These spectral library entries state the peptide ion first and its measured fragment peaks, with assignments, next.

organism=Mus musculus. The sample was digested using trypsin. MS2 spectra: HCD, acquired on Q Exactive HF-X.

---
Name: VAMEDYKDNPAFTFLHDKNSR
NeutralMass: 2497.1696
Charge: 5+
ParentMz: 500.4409
mzs: [775.430, 632.825, 199.180, 646.390, 756.374, 227.175, 559.291, 476.283, 619.316, 575.352, 378.691, 504.288, 669.339, 888.517, 615.327, 207.113, 896.346, 363.199, 435.233, 175.119, 869.462, 221.129, 768.409, 235.108, 199.147, 918.426, 249.123, 1031.513, 378.181, 223.108, 765.298, 356.218, 175.090, 967.380, 387.188, 185.165, 482.272, 1016.521, 952.406, 1066.450, 897.338, 427.254, 448.675, 187.144, 803.403, 1130.589, 968.396, 1117.570]
intensities: [100, 52, 52, 35, 32, 28, 26, 25, 24, 20, 19, 18, 17, 14, 14, 13, 13, 12, 12, 11, 11, 11, 11, 11, 10, 10, 10, 9, 9, 8, 8, 7, 7, 7, 6, 6, 6, 6, 5, 5, 5, 5, 5, 4, 4, 4, 3, 2]
ion: [null, "y10++", null, null, "y6", null, "y9++", null, "y5", null, "y6++", "y4", null, null, null, "y5+++", null, null, "y7++", "y1", "y7", null, null, null, null, null, null, null, null, null, null, null, null, null, null, null, null, "y8", "b8", "b9", null, null, null, null, null, null, null, "y9"]
P(correct): 0.99